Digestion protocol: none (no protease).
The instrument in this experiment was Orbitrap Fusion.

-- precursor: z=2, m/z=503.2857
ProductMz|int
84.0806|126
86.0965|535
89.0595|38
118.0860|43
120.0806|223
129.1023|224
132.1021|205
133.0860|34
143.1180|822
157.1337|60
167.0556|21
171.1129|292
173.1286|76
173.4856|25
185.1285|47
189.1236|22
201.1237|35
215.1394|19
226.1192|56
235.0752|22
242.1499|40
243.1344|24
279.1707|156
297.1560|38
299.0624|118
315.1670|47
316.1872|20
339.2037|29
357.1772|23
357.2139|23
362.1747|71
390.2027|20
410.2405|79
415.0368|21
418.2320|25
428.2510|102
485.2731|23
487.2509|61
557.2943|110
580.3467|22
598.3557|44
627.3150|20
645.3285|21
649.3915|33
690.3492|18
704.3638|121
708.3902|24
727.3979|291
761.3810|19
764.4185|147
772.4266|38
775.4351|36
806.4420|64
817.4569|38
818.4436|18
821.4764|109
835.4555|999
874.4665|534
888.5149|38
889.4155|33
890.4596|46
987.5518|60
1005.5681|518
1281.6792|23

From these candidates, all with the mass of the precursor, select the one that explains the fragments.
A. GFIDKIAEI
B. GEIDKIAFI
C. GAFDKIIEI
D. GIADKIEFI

Select D (GIADKIEFI). The matched b and y ions number 2 for A, 4 for B, 2 for C and 13 for D.

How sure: 99%
Assignments:
84.08	immonium K-NH3
86.10	immonium L/I
120.08	immonium F
132.10	y1+
143.12	a2+
157.13	int IA-CO
171.11	b2+
185.13	int IA
215.14	int IE-CO
242.15	b3+
243.13	int IE
279.17	y2+
315.17	int ADK
357.18	b4+
357.21	int DKI
390.20	y3-H2O+
418.23	y7++
428.25	int IADK
485.27	b5+
580.35	b6-H2O+
598.36	b6+
649.39	y5+
727.40	b7+
764.42	y6+
835.46	y7+
874.47	b8+
1005.57	precursor+